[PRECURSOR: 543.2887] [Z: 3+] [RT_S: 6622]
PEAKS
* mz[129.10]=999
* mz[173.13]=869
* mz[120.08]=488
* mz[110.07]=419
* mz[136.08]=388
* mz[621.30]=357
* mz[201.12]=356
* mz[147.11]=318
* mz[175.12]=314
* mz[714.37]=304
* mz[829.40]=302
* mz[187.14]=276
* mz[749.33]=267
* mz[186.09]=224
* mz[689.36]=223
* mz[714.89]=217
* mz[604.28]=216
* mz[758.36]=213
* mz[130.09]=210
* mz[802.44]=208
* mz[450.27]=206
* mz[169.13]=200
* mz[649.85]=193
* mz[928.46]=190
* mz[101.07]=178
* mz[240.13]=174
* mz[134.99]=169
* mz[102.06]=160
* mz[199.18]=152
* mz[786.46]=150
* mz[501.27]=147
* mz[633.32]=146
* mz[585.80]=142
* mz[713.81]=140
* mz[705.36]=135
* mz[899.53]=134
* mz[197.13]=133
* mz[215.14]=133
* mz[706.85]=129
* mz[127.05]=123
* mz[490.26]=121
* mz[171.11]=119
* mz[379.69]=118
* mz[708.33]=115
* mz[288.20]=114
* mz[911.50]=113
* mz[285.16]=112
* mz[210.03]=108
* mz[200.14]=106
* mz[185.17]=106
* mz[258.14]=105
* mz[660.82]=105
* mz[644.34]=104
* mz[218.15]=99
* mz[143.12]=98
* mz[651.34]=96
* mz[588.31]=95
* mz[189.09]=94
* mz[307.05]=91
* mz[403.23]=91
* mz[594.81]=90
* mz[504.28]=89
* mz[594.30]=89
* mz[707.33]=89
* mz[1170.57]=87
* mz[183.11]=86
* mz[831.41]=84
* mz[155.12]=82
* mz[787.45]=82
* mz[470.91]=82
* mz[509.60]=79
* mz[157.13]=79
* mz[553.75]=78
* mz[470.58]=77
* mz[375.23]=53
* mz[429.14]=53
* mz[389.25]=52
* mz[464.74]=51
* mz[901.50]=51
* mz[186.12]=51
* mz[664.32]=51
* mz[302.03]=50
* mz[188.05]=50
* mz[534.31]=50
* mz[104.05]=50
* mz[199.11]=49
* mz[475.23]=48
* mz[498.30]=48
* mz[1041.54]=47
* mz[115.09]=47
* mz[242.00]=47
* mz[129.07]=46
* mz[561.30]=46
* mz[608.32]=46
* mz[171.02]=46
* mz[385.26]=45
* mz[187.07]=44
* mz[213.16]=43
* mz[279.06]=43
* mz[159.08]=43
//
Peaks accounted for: y1 +R at 175.12, y3 +TV at 375.23, y4 +D at 490.26, y5 +M at 621.30, y6 +H at 758.36, y6++ at 379.69, y7 +A at 829.40, y8 +V at 928.46, y8++ at 464.74, y9 +L at 1041.54, y10++ +E at 585.80, y11++ +K at 649.85, y12++ +E at 714.37, y13+++ +V at 509.60, b2 +TV at 201.12, b9++ at 504.28, y5-NH3 at 604.28, y12-H2O++ at 705.36, b2-H2O at 183.11, a2 at 173.13, immonium E at 102.06, immonium M at 104.05, immonium H at 110.07
Proposed sequence: TVEKELVAHMDTVR (0.99)
Modified residues: none
Elemental formula: C69H118N20O23S
Precursor mass error: +2.7 ppm
Share of listed intensity explained: 33%
Bond coverage: 12 of 13
Source protein: DENN domain-containing protein 3 (DENND3, A2RUS2)
Position in protein: 1158-1171
Organism: Homo sapiens
Order taken from the database: T12-V13

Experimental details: Source species: Homo sapiens. Conditions of this sample: strain: HCC1143; material: cells; extract: HLA class I bound peptides (immunoprecipitation); method: Q Exactive. Fragmentation by HCD.